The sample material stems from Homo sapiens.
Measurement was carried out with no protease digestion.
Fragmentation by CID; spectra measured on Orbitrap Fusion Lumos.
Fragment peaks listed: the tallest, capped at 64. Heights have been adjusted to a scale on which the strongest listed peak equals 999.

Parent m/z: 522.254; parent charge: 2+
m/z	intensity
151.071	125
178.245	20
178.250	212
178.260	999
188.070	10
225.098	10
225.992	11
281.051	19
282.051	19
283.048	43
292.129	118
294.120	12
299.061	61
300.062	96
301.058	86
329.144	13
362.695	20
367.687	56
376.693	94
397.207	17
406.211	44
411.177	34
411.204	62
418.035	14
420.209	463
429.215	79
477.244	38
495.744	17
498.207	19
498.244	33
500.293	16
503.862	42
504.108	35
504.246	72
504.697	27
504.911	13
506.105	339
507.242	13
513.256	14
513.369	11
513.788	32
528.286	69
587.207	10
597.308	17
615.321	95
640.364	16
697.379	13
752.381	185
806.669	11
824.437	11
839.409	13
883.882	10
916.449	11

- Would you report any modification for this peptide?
  Modifications to report: none.

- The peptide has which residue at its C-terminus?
  Tryptophan [W].

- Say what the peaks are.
  y2 at 292.129 | b7-H2O++ at 367.687 | b7++ at 376.693 | y3-H2O at 411.177 | b8-H2O++ at 411.204 | b8++ at 420.209 | y4-H2O at 498.207 | a5 at 500.293 | b5 at 528.286 | b6-H2O at 597.308 | b6 at 615.321 | b7 at 752.381 | b8 at 839.409

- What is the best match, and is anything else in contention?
  RSNGLSHSW
Conf.: very likely